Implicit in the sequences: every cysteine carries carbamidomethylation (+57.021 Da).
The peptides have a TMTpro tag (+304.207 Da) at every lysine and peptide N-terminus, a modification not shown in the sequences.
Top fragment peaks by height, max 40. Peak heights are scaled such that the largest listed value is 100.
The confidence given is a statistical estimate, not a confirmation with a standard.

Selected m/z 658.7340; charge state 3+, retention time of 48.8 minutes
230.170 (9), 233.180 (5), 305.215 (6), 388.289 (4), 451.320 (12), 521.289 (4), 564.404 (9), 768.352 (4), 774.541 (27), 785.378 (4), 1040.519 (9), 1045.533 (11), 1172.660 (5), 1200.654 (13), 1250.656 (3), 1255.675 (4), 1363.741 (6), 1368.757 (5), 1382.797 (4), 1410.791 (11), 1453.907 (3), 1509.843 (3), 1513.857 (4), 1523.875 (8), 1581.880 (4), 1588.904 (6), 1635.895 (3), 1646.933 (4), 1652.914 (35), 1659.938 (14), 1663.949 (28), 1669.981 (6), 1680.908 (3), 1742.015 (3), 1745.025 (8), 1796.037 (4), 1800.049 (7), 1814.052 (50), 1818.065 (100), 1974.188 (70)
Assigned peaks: 451.320 = y1 +K, 564.404 = y2 +L, 774.541 = y4 +PI, 1453.907 = y7 +SCK, 521.289 = b2 +SE, 768.352 = b4 +SC, 1200.654 = b5 +K, 1410.791 = b7 +PI, 1523.875 = b8 +L, 1172.660 = a5, 1382.797 = a7, 1974.188 = p, 305.215 = whole tag
Top candidate: SESCKPILK (99%)
Theoretical neutral mass: 1973.1801 Da
Error: +0.0 ppm
Explained intensity: 34%
Taxon: Rattus norvegicus
Observed mass: 1973.180 Da
Order not shown by the fragments: S1-E2, S3-C4, P6-I7

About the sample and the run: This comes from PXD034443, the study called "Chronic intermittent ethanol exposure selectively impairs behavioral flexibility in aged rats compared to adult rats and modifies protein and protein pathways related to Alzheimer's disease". organism=Rattus norvegicus. Experimental condition: material: hippocampus; time: young adult (8 weeks old at start); tmt mix: ethanol gavage and water gavage rats; fraction: 11. The digestion used trypsin. Measurements were performed with Q Exactive HF as the instrument.